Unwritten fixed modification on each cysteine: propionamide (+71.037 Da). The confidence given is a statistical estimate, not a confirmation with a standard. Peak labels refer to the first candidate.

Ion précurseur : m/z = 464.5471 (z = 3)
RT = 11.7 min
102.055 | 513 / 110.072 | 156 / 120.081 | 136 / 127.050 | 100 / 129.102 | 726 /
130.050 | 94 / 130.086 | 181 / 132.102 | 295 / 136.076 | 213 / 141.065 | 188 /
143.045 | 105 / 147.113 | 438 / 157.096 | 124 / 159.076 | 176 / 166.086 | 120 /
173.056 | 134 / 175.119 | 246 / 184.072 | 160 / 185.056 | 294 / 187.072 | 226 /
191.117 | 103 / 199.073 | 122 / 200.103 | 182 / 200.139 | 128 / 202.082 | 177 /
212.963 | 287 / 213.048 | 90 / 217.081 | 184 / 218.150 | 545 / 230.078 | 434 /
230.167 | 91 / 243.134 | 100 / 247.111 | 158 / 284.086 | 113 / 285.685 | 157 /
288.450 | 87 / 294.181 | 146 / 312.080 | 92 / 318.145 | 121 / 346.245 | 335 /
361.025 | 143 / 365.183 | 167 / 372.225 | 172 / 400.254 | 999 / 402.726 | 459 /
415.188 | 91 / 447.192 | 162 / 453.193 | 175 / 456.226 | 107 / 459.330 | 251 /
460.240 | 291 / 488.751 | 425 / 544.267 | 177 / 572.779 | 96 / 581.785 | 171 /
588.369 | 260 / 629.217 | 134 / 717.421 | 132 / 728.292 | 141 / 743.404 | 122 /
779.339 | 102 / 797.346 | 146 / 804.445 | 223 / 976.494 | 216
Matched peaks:
147.113	y1 +K
218.150	y2 +A
346.245	y3 +K
459.330	y4 +I
230.167	y4^2
588.369	y5 +E
717.421	y6 +E
804.445	y7 +S
402.726	y7^2
460.240	y8^2 +D
976.494	y9 +G
488.751	y9^2
581.785	y11^2 +GE
230.078	b2 +ND
129.102	y1-18
130.086	y1-17
200.139	y2-18
285.685	y5-18^2
544.267	y10-18^2
572.779	y11-18^2
213.048	b2-17
202.082	a2
102.055	immonium E
Candidates:
- NDGEGDSEEIKAK (prob. 99%)
Mods: none | Calculated mass: 1390.6212 Da | Precursor mass error: -1.3 ppm | Share of listed intensity explained: 48% | Backbone bonds with an ion: 10 of 12 | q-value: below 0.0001 | Organism: Bos taurus | Measured neutral mass: 1390.619 Da | Order not shown by the fragments: N1-D2, G3-E4

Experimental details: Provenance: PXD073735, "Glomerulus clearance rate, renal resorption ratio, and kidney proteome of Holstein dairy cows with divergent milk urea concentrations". The sample was prepared from Bos taurus. Protein cleavage by trypsin. Measured on Q Exactive HF.